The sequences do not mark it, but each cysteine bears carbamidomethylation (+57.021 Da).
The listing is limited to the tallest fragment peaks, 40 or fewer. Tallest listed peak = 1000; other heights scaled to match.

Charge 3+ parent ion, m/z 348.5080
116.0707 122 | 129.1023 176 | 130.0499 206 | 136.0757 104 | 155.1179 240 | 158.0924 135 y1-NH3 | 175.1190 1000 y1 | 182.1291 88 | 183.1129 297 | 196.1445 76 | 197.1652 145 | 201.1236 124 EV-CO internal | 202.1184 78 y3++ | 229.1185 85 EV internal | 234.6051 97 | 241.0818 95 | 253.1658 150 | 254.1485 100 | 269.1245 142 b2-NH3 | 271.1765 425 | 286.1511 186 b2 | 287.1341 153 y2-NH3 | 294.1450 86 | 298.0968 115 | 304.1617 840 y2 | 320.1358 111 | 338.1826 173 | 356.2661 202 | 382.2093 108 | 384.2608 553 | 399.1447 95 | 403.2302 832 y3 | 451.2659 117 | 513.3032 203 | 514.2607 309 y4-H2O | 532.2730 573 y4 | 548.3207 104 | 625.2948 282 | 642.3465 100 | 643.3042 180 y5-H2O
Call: REPEEVER (prob. 99%)
Modifications: none | Chemical formula: C42H70N14O17 | Matched intensity: 50% | Bonds covered: 5 of 7 | From protein: Zinc finger protein 541 (ZNF541, Q9H0D2) | Taxon: Homo sapiens | Measured neutral mass: 1042.502 Da

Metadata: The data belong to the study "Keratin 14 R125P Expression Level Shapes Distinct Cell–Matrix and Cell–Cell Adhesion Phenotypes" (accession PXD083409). Biological source: Homo sapiens. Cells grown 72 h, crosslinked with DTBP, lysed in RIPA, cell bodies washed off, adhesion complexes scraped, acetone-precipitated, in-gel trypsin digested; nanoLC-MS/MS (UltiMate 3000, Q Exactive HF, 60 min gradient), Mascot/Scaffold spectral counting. Sample conditions: material: integrin adhesion complexes from keratinocytes; time: 72 h culture; extract: DTBP-crosslinked integrin adhesion complex isolation, in-gel trypsin digestion. Digestion protease: trypsin. Data acquired on Q Exactive HF.